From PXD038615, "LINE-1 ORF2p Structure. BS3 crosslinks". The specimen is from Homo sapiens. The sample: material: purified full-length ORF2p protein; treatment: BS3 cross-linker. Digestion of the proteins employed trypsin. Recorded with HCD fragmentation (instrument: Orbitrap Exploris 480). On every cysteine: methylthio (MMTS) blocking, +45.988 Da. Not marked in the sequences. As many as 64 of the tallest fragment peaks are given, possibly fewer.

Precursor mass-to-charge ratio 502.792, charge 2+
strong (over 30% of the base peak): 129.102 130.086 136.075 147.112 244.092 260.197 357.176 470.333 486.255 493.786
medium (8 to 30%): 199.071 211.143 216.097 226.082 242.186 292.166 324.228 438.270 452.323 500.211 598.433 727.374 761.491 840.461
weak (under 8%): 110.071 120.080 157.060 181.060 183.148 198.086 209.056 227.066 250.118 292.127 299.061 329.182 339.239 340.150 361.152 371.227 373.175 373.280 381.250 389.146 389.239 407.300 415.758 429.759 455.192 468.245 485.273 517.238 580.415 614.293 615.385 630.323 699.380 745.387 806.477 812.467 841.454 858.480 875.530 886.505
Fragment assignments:
129.102 → y1-18
260.197 → y2
244.092 → b2
147.112 → y1
470.333 → y4
130.086 → y1-17
136.075 → immonium Y
493.786 → parent-18^2
226.082 → b2-18
761.491 → y6
727.374 → b6-18
216.097 → a2
598.433 → y5
211.143 → int PL
324.228 → int PLL
242.186 → y2-18
438.270 → y7^2
292.166 → int YK
452.323 → y4-18
840.461 → b7-18
183.148 → int PL-28
429.759 → y7-17^2
745.387 → b6
614.293 → b5-18
373.280 → y3
381.250 → y6^2
339.239 → int KPL
517.238 → b4-18
875.530 → y7
227.066 → b2-17
389.146 → b3-18
Top hit: ENYKPLLK (confidence 0.99)
PTMs: none
Molecular formula: C47H77N11O13
Backbone bonds with an ion: 7 of 7
From protein: LINE-1 retrotransposable element ORF2 protein (O00370)
Position in protein: 783-790
Organism: Homo sapiens
Precursor neutral mass: 1003.569 Da